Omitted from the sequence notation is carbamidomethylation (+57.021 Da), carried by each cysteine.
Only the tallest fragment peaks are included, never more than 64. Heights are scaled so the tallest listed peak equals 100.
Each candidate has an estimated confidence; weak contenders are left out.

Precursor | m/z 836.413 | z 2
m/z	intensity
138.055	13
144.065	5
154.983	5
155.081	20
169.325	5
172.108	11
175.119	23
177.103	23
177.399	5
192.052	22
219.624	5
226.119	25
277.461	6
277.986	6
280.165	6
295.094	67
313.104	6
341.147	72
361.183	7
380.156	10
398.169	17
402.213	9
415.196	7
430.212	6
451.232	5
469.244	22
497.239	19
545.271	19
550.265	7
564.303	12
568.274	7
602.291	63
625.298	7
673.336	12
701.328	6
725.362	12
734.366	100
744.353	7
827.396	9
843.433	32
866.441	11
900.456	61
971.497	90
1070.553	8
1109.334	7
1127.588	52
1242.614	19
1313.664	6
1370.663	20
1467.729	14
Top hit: GFPGADGVAGP[Oxidation]KGPSGER
Confidence: 70%
Other contenders: none in contention
Neutral mass: 1670.811 Da
Matched peaks:
m/z 175.119: y1 +R
m/z 361.183: y3 +GE
m/z 545.271: y5 +PS
m/z 602.291: y6 +G
m/z 843.433: y8 +P[Oxidation]K
m/z 900.456: y9 +G
m/z 971.497: y10 +A
m/z 1070.553: y11 +V
m/z 1127.588: y12 +G
m/z 564.303: y12(2+)
m/z 1242.614: y13 +D
m/z 1313.664: y14 +A
m/z 1370.663: y15 +G
m/z 1467.729: y16 +P
m/z 734.366: y16(2+)
m/z 430.212: b5
m/z 701.328: b8 +DGV
m/z 725.362: y16-H2O(2+)
m/z 177.103: a2
m/z 402.213: a5
m/z 673.336: a8
m/z 827.396: precursor-H2O(2+)
m/z 155.081: internal PG
m/z 226.119: internal PGA
m/z 341.147: internal PGAD
m/z 398.169: internal PGADG
m/z 497.239: internal PGADGV

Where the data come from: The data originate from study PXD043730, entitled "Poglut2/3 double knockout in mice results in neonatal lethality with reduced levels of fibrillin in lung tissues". This sample is of Mus musculus origin. Protease for the digest: trypsin. MS/MS on Q Exactive, fragmentation by HCD.